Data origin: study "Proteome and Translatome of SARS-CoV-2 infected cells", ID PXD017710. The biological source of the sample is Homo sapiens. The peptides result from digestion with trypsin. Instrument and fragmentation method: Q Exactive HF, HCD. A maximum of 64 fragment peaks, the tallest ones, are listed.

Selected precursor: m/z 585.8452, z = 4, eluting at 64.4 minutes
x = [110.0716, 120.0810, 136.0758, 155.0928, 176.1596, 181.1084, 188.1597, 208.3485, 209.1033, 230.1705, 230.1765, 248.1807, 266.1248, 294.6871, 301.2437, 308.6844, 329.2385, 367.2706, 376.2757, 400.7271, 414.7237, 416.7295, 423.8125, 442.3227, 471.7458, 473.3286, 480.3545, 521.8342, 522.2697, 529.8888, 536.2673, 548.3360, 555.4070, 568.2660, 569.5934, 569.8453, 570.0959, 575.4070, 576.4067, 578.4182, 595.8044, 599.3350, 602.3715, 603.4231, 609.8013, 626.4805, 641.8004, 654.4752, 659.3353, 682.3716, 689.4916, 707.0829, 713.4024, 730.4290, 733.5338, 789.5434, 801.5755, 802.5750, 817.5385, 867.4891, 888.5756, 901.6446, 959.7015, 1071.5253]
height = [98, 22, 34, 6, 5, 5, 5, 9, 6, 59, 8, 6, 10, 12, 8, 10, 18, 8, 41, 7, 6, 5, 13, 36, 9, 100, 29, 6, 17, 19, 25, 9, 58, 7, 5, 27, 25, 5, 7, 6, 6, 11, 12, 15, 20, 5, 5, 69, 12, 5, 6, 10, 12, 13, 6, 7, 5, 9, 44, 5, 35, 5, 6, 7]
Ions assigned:
- y1, 376.2757
- y2, 733.5338
- y2 2+, 367.2706
- y3 2+, 423.8125
- y4, 959.7015
- y4 2+, 480.3545
- y5 2+, 529.8888
- y6 2+, 603.4231
- b3 2+, 308.6844
- b7 2+, 568.2660
- b8 2+, 641.8004
- b3-NH3, 599.3350
- b7-CH4SO, 1071.5253
- precursor-CH4SO 4+, 569.8453
- F immonium, 120.0810
- intact tag, 230.1705
- precursor-CH4SO 4+ M+1, 570.0959
Call: (tmt)-RTEM(ox)ENEFVLIK(tmt)K(tmt)
Estimated probability: 99%
Not ruled out: none
Calculated monoisotopic mass: 2339.3491 Da | Precursor error: +1.1 ppm | Matched intensity: 28% | Protein match: Keratin, type II cytoskeletal 8 (KRT8, P05787) | Residues: 186-198 | Protein's organism: Homo sapiens | Observed mass: 2339.352 Da | Residues the ladder does not order: R1-E3, M4-E7